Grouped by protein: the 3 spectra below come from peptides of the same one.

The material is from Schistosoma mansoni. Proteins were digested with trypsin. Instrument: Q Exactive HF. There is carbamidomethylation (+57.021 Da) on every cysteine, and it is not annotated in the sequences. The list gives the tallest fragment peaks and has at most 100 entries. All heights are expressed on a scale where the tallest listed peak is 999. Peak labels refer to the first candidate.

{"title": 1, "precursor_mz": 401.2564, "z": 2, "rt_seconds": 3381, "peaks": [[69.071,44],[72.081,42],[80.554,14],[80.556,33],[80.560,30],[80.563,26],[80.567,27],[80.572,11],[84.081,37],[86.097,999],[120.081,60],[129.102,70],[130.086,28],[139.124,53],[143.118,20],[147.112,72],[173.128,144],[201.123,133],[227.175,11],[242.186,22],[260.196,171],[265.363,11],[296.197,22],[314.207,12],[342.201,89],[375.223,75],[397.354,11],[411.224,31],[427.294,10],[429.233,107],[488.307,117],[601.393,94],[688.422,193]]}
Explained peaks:
147.112  y1+
260.196  y2+
375.223  y3+
488.307  y4+
601.393  y5+
688.422  y6+
201.123  b2+
314.207  b3+
427.294  b4+
129.102  y1-H2O+
130.086  y1-NH3+
242.186  y2-H2O+
296.197  b3-H2O+
173.128  a2+
227.175  internal-LL
342.201  internal-LLD
429.233  internal-SLLD
84.081  Imm-K-NH3
86.097  Imm-L/I
Interpretation: ISLLDLK
Certainty: 99%

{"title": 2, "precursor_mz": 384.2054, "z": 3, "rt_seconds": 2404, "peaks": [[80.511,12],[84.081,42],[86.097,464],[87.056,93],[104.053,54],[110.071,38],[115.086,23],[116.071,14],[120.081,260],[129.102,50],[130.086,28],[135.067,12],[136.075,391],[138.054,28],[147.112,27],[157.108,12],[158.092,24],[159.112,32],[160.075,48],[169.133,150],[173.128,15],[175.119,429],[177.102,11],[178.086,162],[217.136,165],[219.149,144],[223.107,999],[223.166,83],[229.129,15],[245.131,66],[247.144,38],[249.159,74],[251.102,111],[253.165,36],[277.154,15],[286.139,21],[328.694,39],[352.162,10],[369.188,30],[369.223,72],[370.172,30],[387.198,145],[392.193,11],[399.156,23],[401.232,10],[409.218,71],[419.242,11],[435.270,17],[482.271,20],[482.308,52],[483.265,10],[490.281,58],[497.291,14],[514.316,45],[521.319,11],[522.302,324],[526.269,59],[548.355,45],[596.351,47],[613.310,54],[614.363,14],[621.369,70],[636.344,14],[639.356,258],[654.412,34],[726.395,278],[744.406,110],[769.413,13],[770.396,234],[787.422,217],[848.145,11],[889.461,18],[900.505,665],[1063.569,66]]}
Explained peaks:
175.119  y1+
387.198  y3+
328.694  y5++
787.422  y6+
900.505  y7+
1063.569  y8+
251.102  b2+
157.108  y1-H2O+
158.092  y1-NH3+
369.188  y3-H2O+
370.172  y3-NH3+
526.269  y4-NH3+
639.356  y5-NH3+
769.413  y6-H2O+
770.396  y6-NH3+
223.107  a2+
217.136  internal-LM-CO
245.131  internal-LM
249.159  internal-YL-CO
277.154  internal-YL
401.232  internal-MLR
482.271  internal-LRPD
514.316  internal-LMLR
86.097  Imm-L/I
104.053  Imm-M
136.075  Imm-Y
Interpretation: SYLMLRPDR
Certainty: 99%

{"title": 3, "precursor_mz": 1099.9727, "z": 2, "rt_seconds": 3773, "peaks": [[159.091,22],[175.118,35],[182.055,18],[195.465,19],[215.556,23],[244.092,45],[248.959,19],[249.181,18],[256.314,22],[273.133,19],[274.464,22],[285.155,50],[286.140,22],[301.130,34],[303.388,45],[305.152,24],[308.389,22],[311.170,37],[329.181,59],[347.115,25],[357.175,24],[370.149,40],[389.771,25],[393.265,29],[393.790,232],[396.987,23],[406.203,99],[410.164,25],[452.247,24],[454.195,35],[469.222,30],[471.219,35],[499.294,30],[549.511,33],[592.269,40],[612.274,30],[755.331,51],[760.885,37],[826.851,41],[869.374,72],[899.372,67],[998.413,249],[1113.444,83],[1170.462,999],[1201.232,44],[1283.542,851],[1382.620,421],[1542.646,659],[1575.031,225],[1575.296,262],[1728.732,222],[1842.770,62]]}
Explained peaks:
175.118  y1+
406.203  y4+
592.269  y6+
755.331  y7+
869.374  y8+
998.413  y9+
1113.444  y10+
1170.462  y11+
1283.542  y12+
1382.620  y13+
1542.646  y14+
1728.732  y15+
1842.770  y16+
244.092  b3+
357.175  b4+
471.219  b5+
454.195  b5-NH3+
899.372  b8-NH3+
329.181  a4+
273.133  internal-NW-CO
285.155  internal-GIN
286.140  internal-DGI
301.130  internal-NW
347.115  internal-WC
159.091  Imm-W
Interpretation: ADGINWCVIGDENYGEGSSR
Certainty: 99%

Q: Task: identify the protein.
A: Aconitate hydratase, mitochondrial (A0A3Q0KGR3).

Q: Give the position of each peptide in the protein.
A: SYLMLRPDR (80-88), ADGINWCVIGDENYGEGSSR (646-665), ISLLDLK (718-724).

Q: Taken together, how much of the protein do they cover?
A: 36 of the 777 residues, or 5%.